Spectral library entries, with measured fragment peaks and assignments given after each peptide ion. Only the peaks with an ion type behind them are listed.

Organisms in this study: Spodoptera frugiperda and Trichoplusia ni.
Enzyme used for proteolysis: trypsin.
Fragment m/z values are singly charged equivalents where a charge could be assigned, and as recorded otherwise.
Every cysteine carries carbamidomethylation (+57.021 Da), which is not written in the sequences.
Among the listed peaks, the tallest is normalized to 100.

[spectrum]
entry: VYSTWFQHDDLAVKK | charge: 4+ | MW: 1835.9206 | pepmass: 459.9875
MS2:
120.081 (9%)(imm F)  129.103 (35%)(y1-H2O)  130.086 (7%)(y1-NH3)  136.076 (100%)(imm Y)  147.113 (14%)(y1)  159.092 (27%)(imm W)
161.092 (13%)(int(ST-CO))  171.076 (4%)(int(ST-H2O))  189.087 (8%)(int(ST))  228.171 (4%)(int(VK))  235.144 (41%)(a2)  260.140 (7%)(int(TW-CO))
263.140 (7%)(b2)  275.208 (18%)(y2)  288.134 (11%)(int(TW))  374.275 (8%)(y3)  445.316 (7%)(y4)  518.283 (6%)(y9-H2O²⁺)
558.397 (9%)(y5)  673.423 (4%)(y6)  744.383 (6%)(y12²⁺)  787.905 (8%)(y13²⁺)  925.510 (15%)(y8)  1036.548 (25%)(y9-NH3)
1053.571 (8%)(y9)  1200.641 (42%)(y10)  1386.714 (36%)(y11)
Confidence in the match: near certain

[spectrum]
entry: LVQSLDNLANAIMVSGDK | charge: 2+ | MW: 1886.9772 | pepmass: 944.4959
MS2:
185.165 (34%)(a2)  198.087 (13%)(int(QS-H2O))  213.160 (14%)(b2)  216.098 (9%)(int(QS))  311.173 (13%)(int(QSL-H2O))  319.162 (10%)(y3)
329.181 (8%)(int(QSL))  341.218 (28%)(b3)  343.162 (9%)(int(LDN))  406.192 (69%)(y4)  410.243 (11%)(b4-H2O)  428.253 (12%)(b4)
430.210 (12%)(int(NAIM))  505.263 (42%)(y5)  636.305 (100%)(y6)  749.388 (40%)(y7)  820.426 (23%)(y8)  934.471 (42%)(y9)
1005.503 (73%)(y10)  1118.588 (10%)(y11)  1232.643 (23%)(y12)  1347.655 (75%)(y13)  1547.764 (14%)(y15)  1658.829 (17%)(y16-NH3)
Confidence in the match: near certain